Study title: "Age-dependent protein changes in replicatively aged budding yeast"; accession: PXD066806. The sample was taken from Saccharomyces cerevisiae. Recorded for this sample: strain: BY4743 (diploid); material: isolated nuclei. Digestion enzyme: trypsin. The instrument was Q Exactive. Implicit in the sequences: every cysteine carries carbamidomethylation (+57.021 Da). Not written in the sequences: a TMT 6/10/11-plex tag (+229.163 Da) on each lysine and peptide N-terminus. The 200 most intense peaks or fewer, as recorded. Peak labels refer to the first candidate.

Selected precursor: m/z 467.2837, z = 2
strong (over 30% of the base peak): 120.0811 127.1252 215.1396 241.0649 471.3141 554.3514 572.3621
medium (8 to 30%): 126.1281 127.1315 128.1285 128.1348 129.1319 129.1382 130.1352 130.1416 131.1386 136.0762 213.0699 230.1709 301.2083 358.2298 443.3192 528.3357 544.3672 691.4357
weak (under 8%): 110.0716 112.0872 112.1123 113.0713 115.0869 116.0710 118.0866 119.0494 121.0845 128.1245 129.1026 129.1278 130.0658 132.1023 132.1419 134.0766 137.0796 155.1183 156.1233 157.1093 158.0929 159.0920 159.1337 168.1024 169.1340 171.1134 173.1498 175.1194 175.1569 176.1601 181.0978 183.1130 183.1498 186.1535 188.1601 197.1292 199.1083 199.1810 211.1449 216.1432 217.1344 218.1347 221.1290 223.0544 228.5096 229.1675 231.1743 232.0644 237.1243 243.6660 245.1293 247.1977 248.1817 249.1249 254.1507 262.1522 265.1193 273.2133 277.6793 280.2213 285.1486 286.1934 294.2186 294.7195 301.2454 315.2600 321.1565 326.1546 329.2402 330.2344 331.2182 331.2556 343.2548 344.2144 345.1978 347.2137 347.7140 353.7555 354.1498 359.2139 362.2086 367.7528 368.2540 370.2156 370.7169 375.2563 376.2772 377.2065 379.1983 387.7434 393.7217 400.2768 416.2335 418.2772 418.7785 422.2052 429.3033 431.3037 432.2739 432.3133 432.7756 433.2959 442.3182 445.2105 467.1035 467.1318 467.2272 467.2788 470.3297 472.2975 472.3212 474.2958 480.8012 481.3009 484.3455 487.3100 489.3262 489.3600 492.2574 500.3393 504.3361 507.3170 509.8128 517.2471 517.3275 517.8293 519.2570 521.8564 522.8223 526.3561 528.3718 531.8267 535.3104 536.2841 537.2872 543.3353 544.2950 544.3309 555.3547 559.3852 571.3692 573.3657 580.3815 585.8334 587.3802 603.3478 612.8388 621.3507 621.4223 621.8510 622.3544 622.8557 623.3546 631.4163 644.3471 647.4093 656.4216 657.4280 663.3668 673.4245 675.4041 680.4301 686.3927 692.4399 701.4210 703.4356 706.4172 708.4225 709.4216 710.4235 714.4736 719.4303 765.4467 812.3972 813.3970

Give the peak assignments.
y1 118.0866, y2 215.1396, y3 362.2086, b1 301.2083, b2 358.2298, b3 471.3141, b4 572.3621, b5 719.4303, y2-H2O 197.1292, b4-H2O 554.3514, b5-H2O 701.4210, a1 273.2133, a2 330.2344, a3 443.3192, a4 544.3672, a5 691.4357, int. GL 171.1134, int. FP-CO 217.1344, int. TF-CO 221.1290, int. FP 245.1293, int. TF 249.1249, imm(F) 120.0811, intact tag 230.1709, reporter ion 126.1281, reporter ion 127.1252, reporter ion 127.1315, reporter ion 128.1245, reporter ion 128.1285, reporter ion 128.1348, reporter ion 129.1278, reporter ion 129.1319, reporter ion 129.1382, reporter ion 130.1352, reporter ion 130.1416, reporter ion 131.1386, imm(F) M+1 121.0845, reporter ion M+1 132.1419, y2 M+1 216.1432, intact tag M+1 231.1743, b3 M+1 472.3212, b4-H2O M+1 555.3547, b4 M+1 573.3657, a5 M+1 692.4399

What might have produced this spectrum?
AGLTFPV - 0.95

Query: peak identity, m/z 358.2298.
Peak m/z 358.2298 -> b2: the first 2 residues (AG), charge 1+.

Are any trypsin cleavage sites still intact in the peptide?
Zero.

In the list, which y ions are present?
y1, y2 and y3.

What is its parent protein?
Histone H2A.1 (HTA1, P04911), residues 23 to 29; the same sequence is also encoded elsewhere (other genes: 1).